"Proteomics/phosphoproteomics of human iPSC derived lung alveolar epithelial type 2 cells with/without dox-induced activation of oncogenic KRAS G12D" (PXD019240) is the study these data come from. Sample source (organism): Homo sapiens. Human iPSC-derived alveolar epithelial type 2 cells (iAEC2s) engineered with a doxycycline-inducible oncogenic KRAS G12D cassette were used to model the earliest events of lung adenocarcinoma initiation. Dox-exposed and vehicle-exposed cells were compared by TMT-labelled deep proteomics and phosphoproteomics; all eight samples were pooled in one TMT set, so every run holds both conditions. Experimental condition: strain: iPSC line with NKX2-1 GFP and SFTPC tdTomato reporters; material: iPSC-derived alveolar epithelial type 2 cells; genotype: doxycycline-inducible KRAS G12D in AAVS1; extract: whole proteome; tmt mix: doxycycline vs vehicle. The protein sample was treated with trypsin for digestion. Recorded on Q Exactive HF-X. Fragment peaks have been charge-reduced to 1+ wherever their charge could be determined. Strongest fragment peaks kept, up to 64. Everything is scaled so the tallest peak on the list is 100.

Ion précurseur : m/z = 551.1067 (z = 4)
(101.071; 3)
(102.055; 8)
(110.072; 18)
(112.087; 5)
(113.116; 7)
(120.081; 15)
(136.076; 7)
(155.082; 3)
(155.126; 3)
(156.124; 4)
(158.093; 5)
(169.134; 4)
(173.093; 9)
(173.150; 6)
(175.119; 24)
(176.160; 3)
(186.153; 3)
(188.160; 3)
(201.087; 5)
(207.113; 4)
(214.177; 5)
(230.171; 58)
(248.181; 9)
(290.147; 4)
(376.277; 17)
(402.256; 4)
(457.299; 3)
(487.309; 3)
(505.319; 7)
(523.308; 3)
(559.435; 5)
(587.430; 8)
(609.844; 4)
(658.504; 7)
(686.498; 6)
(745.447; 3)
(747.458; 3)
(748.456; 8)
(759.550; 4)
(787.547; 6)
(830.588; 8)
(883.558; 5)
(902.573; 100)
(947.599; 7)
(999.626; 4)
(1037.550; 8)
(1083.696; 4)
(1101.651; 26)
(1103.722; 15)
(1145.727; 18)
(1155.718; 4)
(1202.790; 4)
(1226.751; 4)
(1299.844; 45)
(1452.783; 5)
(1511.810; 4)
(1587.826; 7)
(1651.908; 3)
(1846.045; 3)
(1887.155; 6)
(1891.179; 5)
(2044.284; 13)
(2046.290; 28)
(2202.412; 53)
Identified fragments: 376.28 y1 | 505.32 y2 | 1103.72 y6 | 1202.79 y7 | 1299.84 y8 | 587.43 b1 | 686.50 b2 | 787.55 b3 | 902.57 b4 | 999.63 b5 | 1155.72 b7 | 1226.75 b8 | 487.31 y2-H2O | 559.44 a1 | 658.50 a2 | 759.55 a3 | 102.06 Imm-E | 230.17 tag ion
Best match: (+229.16)-K(+229.16)VTDPVGALK(+229.16)EK(+229.16) [99%]
Calculated monoisotopic mass: 2200.3966 Da
Explained intensity: 44%
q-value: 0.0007
Organism: Homo sapiens
Precursor neutral mass: 2200.398 Da